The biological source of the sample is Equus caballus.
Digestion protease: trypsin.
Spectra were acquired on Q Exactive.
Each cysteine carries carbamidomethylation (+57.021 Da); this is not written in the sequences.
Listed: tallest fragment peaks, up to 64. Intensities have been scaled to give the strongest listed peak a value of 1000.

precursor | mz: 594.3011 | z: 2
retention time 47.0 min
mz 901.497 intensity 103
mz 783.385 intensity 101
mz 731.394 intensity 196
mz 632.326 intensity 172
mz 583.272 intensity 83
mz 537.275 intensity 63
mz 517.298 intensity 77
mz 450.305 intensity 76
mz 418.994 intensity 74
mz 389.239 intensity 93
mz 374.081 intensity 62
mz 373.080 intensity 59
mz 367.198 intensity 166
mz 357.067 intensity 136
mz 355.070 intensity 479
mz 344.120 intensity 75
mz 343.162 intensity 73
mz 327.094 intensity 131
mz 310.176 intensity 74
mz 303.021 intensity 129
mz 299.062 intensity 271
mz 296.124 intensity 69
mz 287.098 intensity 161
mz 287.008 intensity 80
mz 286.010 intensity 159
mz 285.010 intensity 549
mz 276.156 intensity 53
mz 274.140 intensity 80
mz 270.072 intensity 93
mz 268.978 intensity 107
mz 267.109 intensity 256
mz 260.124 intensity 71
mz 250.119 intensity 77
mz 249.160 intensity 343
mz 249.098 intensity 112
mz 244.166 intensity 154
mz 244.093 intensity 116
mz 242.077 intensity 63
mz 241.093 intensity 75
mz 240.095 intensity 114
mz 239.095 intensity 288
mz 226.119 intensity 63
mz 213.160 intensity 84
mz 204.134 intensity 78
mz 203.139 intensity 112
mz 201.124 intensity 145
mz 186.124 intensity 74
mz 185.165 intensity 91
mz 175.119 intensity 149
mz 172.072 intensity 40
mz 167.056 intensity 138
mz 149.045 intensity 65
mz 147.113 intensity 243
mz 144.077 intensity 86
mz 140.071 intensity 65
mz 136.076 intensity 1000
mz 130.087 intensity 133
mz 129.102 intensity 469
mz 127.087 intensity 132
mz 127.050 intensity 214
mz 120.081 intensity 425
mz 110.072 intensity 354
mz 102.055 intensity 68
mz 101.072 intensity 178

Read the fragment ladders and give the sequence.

For precursor m/z 594.3011 and charge 2+: neutral mass 1186.588 Da.

y series, reading in from the C-terminus, initial value water plus a proton (19.018):
y1 147.113: +128.095 = K
y2 276.156: +129.043 = E
y3 389.239: +113.083 = L/I
y4 517.298: +128.059 = Q
y5 632.326: +115.028 = D
y6 731.394: +99.068 = V
y8 901.497: +170.103 = tentatively A + V, or G + L/I, order unknown
What is left from the last y ion to MH+: 286.10 = a gap, left open

b series from the N-terminal end, starting value H+ (1.007):
b2 172.072: +171.065 = tentatively G + N, order unknown
b3 287.098: +115.026 = D
b4 344.120: +57.022 = G

Joining the ladders at b 344.120 and y 731.394: 113.09 = L/I

These steps get as far as {171.065}DGLVDQLEK, leaving the gaps open. Read L as L or I.

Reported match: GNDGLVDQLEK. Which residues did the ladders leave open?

- GN: calculated 171.064, observed 171.065
The whole peptide comes to 1186.583 Da, against 1186.588 measured.

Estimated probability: 99%
Peak annotations: 101.072: immonium Q; 102.055: immonium E; 129.102: y1-H2O; 130.087: y1-NH3; 144.077: a2; 147.113: y1; 172.072: b2; 270.072: b3-NH3; 276.156: y2; 287.098: b3; 327.094: b4-NH3; 344.120: b4; 389.239: y3; 517.298: y4; 632.326: y5; 731.394: y6; 901.497: y8